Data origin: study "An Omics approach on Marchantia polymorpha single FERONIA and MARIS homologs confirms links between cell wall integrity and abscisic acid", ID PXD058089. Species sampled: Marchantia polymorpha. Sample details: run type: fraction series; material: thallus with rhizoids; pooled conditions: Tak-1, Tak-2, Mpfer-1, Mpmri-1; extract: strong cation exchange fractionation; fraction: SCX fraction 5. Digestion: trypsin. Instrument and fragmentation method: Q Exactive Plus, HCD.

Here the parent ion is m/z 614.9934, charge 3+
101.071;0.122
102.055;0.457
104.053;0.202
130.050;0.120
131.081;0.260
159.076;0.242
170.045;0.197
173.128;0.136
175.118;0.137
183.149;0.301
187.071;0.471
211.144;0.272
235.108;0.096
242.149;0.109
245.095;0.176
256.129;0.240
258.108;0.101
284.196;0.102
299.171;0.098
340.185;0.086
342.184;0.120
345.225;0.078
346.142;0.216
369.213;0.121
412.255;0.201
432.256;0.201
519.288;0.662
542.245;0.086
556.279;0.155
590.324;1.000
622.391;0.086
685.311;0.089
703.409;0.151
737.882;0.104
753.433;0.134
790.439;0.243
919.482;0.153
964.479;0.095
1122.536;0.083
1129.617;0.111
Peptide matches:
1) SAPLPM[+15.9949]TPLESLASSAVR, 99%
Precursor error: +1.4 ppm; Share of listed intensity explained: 69%; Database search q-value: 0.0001; Residues the ladder does not order: S1-A2, P5-T7, P8-L9, A16-V17
Assignments: 590.324 y6, 519.288 y5, 102.055 imm E, 183.149 internal-PL-CO, 211.144 internal-PL, 131.081 a2, 790.439 y8, 159.076 b2, 256.129 b3, 346.142 internal-PM[+15.9949]T, 104.053 imm M, 432.256 y4, 245.095 internal-PM[+15.9949], 556.279 internal-PLPM[+15.9949]T, 919.482 y9, 703.409 y7, 175.118 y1, 369.213 b4, 1129.617 y11, 737.882 y14++, 340.185 internal-PLE, 345.225 y3